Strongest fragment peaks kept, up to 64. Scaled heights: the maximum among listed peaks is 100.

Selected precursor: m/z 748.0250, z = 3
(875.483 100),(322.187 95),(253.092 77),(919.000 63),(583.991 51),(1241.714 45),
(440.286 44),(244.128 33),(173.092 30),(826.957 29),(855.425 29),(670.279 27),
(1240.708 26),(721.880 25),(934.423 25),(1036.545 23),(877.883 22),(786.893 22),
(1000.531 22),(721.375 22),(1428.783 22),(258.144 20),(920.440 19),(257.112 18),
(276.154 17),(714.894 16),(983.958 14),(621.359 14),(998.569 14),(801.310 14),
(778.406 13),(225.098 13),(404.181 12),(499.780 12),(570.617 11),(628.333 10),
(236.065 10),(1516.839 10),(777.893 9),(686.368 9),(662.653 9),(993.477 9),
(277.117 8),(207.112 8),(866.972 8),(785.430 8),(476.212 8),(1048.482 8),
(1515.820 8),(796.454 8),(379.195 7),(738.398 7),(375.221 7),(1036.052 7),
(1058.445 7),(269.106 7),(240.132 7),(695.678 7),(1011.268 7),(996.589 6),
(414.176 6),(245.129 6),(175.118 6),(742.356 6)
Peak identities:
276.154: y2
375.221: y3
785.430: y7
998.569: y9
499.780: y9++
628.333: y12++
721.375: y13++
786.893: y14++
855.425: y15++
993.477: y17++
662.653: y17+++
695.678: y18+++
257.112: b2
404.181: b3
670.279: b5
801.310: b6
1058.445: b8
877.883: b15++
934.423: b16++
983.958: b17++
1048.482: b18++
258.144: y2-H2O
777.893: y14-H2O++
742.356: parent-NH3+++
414.176: internal FEH
721.880: y13++ M+1
Peptide matches:
* [+27.9949]-EVFEHMWAGEGRPAEIVEK | 85%
* something unlisted | 15%
Mods: formylation on the N-terminus
Bonds covered: 14 of 18
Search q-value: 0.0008
Protein match: Aspartyl/glutamyl-tRNA(Asn/Gln) amidotransferase subunit B (gatB, Q9A5L1)
Position in protein: 412-430
Precursor neutral mass: 2241.053 Da
Stretches of unproven order: G9-E10, G11-R12, P13-E15

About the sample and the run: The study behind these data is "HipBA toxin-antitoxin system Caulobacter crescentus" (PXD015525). The material is from Caulobacter vibrioides NA1000. Experimental condition: strain: NA1000; material: cells; genotype: wild type; time: exponential phase; medium: PYE; extract: SCX fraction, IMAC phosphopeptide enrichment. Protein digestion was performed with trypsin. The mass spectrometer used was Q Exactive, with HCD as the fragmentation method.